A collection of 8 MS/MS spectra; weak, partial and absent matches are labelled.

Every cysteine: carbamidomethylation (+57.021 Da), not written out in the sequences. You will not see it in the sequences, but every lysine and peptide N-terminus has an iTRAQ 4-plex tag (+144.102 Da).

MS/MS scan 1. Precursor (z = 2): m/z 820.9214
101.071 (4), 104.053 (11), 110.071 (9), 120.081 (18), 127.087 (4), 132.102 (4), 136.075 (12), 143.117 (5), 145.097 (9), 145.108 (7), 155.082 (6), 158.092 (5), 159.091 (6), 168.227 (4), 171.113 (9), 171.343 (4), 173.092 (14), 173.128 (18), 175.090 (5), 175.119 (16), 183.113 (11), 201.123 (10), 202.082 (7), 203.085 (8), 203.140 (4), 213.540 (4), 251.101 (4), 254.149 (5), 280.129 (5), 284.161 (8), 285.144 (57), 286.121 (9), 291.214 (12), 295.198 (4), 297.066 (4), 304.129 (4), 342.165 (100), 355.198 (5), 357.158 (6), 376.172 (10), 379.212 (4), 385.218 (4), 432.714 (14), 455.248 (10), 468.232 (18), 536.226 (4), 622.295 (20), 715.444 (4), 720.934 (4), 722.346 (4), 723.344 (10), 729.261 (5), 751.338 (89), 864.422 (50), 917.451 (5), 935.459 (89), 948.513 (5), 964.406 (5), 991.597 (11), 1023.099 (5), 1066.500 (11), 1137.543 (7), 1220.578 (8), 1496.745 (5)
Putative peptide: FSNEEIAMATVTAL
Reliability: firm
Stretches of unproven order: F1-S2, N3-E4, T10-T12
Fragment matches: 935.46: b7; 751.34: b5; 864.42: b6; 622.30: b4; 120.08: imm. F; 104.05: imm. M; 1066.50: b8; 723.34: a5; 1220.58: b10-H2O; 145.11: whole tag; 1137.54: b9; 917.45: b7-H2O; 379.21: b2; 132.10: y1; 203.14: y2

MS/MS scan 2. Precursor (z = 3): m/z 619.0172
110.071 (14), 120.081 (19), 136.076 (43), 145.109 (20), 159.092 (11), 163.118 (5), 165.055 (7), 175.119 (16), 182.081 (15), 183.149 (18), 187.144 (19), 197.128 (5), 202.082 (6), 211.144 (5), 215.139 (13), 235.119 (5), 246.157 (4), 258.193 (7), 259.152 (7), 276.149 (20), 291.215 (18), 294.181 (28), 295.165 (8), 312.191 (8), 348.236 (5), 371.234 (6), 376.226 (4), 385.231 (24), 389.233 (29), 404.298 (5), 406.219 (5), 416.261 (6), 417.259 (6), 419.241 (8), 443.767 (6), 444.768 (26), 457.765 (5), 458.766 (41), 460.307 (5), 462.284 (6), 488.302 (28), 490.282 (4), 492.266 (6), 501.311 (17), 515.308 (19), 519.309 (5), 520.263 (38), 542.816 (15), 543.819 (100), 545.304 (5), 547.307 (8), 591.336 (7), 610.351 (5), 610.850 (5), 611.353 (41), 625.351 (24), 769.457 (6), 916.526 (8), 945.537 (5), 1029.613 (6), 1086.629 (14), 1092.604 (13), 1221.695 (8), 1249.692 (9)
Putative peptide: KHSQFIGYPITLY
Reliability: firm
Protein match: Heat shock protein HSP 90-beta (Hsp90ab1, P11499)
Protein positions: 204-216
Stretches of unproven order: K1-Q4, P9-T11
Fragment matches: 543.82: b7²⁺; 136.08: imm. Y; 458.77: b5²⁺; 294.18: internal PIT-H2O; 385.23: b4²⁺; 625.35: b8²⁺; 145.11: whole tag; 120.08: imm. F; 187.14: internal IT-CO; 515.31: b6²⁺; 183.15: internal PI-CO; 182.08: y1; 1086.63: b7; 110.07: imm. H; 215.14: internal IT; 1249.69: b8; 312.19: internal PIT; 295.17: y2; 1221.70: a8; 916.53: b5; 1029.61: b6; 769.46: b4; 211.14: internal PI; 197.13: internal IT-H2O; 376.23: b4-H2O²⁺

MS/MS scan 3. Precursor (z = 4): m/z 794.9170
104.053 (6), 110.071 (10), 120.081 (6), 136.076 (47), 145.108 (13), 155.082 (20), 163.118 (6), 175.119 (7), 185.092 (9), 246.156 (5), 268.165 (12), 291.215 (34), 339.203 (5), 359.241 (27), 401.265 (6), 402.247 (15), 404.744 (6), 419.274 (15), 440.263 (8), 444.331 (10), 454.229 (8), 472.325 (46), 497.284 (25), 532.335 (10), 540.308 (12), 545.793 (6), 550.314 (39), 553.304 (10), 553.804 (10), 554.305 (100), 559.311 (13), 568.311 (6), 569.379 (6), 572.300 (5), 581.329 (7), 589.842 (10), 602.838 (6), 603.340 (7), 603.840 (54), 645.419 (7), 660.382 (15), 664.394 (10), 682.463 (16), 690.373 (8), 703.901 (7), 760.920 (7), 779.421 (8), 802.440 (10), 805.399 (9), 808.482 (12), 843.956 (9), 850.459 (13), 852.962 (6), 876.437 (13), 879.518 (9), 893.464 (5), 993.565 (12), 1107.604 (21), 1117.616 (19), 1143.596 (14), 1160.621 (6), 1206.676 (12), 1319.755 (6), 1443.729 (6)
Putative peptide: KDLYANNVLSGGTTMYPGIADR(cit)MQK
Reliability: good
Stretches of unproven order: K1-D2, T13-Y16, P17-I19, A20-R22
Fragment matches: 554.31: b7²⁺; 603.84: b8²⁺; 136.08: imm. Y; 550.31: y3; 291.22: y1; 497.28: b6²⁺; 1107.60: b7; 155.08: internal PG; 660.38: b9²⁺; 419.27: y2; 402.25: y2-NH3; 1143.60: y9-NH3; 145.11: whole tag; 268.17: internal PGI; 1206.68: b8; 808.48: b4; 993.57: b6; 532.34: b2; 802.44: b13-H2O²⁺; 805.40: y5-NH3; 879.52: b5; 690.37: y4-NH3; 440.26: b5²⁺; 454.23: internal PGIAD; 703.90: b10²⁺; 645.42: b3; 760.92: b12²⁺; 104.05: imm. M; 545.79: b7-NH3²⁺; 1160.62: y9; 404.74: b4²⁺; 852.96: b14-H2O²⁺; 401.27: y2-H2O; 1319.76: b9; 1443.73: b24²⁺; 572.30: y9-NH3²⁺; 339.20: internal PGIA; 893.46: y6

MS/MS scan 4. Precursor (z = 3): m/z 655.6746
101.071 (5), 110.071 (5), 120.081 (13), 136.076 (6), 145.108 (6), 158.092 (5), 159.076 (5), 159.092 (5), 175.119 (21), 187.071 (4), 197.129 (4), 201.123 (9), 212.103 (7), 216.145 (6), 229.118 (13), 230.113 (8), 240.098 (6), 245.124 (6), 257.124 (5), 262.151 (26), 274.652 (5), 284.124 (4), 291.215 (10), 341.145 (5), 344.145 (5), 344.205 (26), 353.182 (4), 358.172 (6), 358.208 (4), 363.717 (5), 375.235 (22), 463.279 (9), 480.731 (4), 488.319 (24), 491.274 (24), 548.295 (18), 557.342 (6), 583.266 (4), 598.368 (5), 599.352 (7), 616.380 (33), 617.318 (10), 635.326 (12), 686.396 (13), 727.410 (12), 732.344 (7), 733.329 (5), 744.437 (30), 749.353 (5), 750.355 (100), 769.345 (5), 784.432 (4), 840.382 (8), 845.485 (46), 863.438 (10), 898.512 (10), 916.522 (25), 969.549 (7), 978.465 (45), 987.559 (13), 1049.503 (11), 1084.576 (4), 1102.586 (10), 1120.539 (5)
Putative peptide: AQFGSDLDAATQQLLSR
Reliability: firm
Protein match: ATP synthase F(1) complex subunit alpha, mitochondrial (Atp5f1a, Q03265)
Protein positions: 447-463
Stretches of unproven order: none
Fragment matches: 750.36: b6; 845.49: y7; 978.47: b8; 616.38: y5; 744.44: y6; 262.15: y2; 344.21: b2; 916.52: y8; 491.27: b3; 488.32: y4; 375.24: y3; 175.12: y1; 548.30: b4; 229.12: internal DL; 987.56: y9; 120.08: imm. F; 727.41: y6-NH3; 635.33: b5; 1049.50: b9; 863.44: b7; 1102.59: y10; 898.51: y8-H2O; 617.32: b5-H2O; 201.12: internal LS; 463.28: a3; 230.11: internal TQ; 732.34: b6-H2O; 212.10: internal TQ-H2O; 969.55: y9-H2O; 599.35: y5-NH3; 358.17: internal TQQ; 216.15: b1; 145.11: whole tag; 245.12: y2-NH3; 363.72: y6-H2O²⁺; 257.12: internal QQ; 101.07: imm. Q; 598.37: y5-H2O; 158.09: y1-NH3; 344.15: internal DLD; 733.33: b6-NH3; 1120.54: b10; 159.08: internal DA-CO; 1084.58: y10-H2O; 187.07: internal DA; 358.21: y3-NH3

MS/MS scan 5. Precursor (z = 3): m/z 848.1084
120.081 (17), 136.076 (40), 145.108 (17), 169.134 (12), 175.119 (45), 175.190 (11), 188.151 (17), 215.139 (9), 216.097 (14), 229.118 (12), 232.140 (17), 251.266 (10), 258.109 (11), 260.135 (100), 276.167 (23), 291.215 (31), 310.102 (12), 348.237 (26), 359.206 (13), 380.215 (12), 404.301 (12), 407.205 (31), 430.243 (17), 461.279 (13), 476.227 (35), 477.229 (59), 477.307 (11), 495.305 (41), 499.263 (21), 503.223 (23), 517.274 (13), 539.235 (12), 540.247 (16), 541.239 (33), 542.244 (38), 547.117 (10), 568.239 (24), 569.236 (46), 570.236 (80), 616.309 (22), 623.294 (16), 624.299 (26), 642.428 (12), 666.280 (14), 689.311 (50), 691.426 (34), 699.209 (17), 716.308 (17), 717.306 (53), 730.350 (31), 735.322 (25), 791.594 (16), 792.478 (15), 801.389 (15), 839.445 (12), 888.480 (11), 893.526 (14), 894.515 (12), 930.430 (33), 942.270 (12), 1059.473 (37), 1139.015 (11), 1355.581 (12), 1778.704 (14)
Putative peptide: NEDLNAEEVYGRLTTPVFGK at M+2
Reliability: good
Protein match: Lanosterol 14-alpha demethylase (Cyp51a1, Q8K0C4)
Protein positions: 122-141
Stretches of unproven order: N1-D3, V9-L13, P16-V17
Fragment matches: 495.31: y3; 136.08: imm. Y; 1059.47: b8; 691.43: y5; 930.43: b7; 730.35: b5; 291.22: y1; 348.24: y2; 503.22: b3; 616.31: b4; 120.08: imm. F; 145.11: whole tag; 801.39: b6; 792.48: y6; 893.53: y7

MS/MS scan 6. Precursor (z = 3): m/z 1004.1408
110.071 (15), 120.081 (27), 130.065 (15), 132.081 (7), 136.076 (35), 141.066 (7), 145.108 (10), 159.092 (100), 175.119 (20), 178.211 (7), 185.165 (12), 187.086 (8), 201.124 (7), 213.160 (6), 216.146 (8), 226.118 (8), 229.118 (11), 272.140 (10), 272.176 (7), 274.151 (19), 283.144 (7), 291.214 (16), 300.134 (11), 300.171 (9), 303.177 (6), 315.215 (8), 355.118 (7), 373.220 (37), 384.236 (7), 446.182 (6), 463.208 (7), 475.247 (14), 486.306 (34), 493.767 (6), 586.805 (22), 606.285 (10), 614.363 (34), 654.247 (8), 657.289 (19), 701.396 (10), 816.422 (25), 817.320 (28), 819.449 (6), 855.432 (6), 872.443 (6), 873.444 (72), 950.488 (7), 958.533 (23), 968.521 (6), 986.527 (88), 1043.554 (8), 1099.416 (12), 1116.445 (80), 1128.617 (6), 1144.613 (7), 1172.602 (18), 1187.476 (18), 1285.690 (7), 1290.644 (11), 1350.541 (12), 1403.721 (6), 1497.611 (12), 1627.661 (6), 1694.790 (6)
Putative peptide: EVIQSDGLWLVEFYAPW(ox)CGHCQR
Reliability: tentative
Next best: EVIQSDGLWLVEFYAP(ox)WCGHCQR, speculative
Localization is not certain.
Fragment matches under the best match: 159.09: imm. W; 986.53: b8; 1116.45: y8; 873.44: b7; 373.22: b2; 136.08: imm. Y; 614.36: b4; 486.31: b3; 817.32: y6; 120.08: imm. F; 816.42: b6; 958.53: a8; 175.12: y1; 657.29: y5; 274.15: b1; 1187.48: y9; 1172.60: b9; 110.07: imm. H; 1497.61: y11; 1350.54: y10; 1099.42: y8-NH3; 185.17: internal VI-CO; 300.13: internal PW(ox); 229.12: internal VE; 272.14: internal PW(ox)-CO; 701.40: b5; 145.11: whole tag; 300.17: internal LW; 654.25: internal PW(ox)CGH; 272.18: internal LW-CO; 1285.69: b10; 463.21: y3; 355.12: internal CGH; 201.12: internal VE-CO; 1144.61: a9; 213.16: internal VI; 855.43: b7-H2O; 968.52: b8-H2O; 446.18: y3-NH3; 303.18: y2

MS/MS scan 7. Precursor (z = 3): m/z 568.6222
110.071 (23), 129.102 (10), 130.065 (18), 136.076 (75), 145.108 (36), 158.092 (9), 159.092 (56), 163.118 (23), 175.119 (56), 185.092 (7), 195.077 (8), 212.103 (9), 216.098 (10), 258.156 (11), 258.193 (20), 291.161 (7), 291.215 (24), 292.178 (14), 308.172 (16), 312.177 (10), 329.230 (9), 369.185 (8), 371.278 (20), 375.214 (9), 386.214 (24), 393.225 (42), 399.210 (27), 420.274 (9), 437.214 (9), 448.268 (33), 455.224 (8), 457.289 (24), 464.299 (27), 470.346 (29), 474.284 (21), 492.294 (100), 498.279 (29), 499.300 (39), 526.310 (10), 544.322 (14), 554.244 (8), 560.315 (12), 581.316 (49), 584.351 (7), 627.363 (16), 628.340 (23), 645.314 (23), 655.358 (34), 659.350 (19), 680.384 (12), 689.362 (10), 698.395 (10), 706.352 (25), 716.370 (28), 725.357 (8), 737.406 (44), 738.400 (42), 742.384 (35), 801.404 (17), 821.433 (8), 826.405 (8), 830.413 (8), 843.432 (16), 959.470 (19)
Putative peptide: LAQSN(deam)GWGVM(ox)VSHR at M+1
Reliability: good
Stretches of unproven order: none
Fragment matches: 159.09: imm. W; 175.12: y1; 581.32: y5-CH4SO; 737.41: y7-CH4SO; 145.11: whole tag; 498.28: y4; 716.37: b6; 399.21: y3; 457.29: b3; 110.07: imm. H; 645.31: y5; 258.19: b1; 959.47: b8; 659.35: b5; 801.40: y7; 544.32: b4; 680.38: y6-CH4SO; 526.31: b4-H2O; 312.18: y2; 329.23: b2; 158.09: y1-NH3

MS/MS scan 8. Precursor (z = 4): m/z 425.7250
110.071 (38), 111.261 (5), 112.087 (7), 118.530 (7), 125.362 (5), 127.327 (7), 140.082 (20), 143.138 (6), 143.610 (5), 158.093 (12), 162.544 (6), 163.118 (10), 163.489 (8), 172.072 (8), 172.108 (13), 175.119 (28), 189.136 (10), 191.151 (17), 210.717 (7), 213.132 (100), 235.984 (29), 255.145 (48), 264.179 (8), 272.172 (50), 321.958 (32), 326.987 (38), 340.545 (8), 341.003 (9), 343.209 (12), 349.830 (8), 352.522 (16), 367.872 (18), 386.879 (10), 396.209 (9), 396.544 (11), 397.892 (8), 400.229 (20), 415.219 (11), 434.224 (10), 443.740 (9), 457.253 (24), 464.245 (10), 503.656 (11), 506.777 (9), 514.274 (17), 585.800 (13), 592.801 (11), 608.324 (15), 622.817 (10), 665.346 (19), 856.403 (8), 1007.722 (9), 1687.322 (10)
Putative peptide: SGR(me2)GTGRGGGGGGGGGAPR
Reliability: speculative
Next best: SGRGTGR(me2)GGGGGGGGGAPR, speculative
Localization is not certain.
Fragment matches under the best match: 272.17: y2; 255.15: y2-NH3; 175.12: y1; 457.25: y5; 400.23: y4; 514.27: y6; 172.11: y3²⁺; 158.09: y1-NH3; 343.21: y3; 415.22: b14³⁺; 396.54: b13³⁺ M+1; 434.22: b15³⁺; 396.21: b13³⁺; 856.40: y12; 172.07: internal GGG; 112.09: imm. R-NH3

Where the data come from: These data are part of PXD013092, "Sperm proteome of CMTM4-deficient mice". The sample is from Mus musculus. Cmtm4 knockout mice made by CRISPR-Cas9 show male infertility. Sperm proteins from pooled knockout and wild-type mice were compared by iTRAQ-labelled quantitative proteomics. Pooled sperm proteins reduced with DTT, alkylated with iodoacetamide, trypsin digested overnight, iTRAQ labelled; analysed on a Q Exactive. Experimental condition: material: sperm; itraq mix: Cmtm4 knockout and wild type. Cleaved with trypsin. Source instrument: Q Exactive.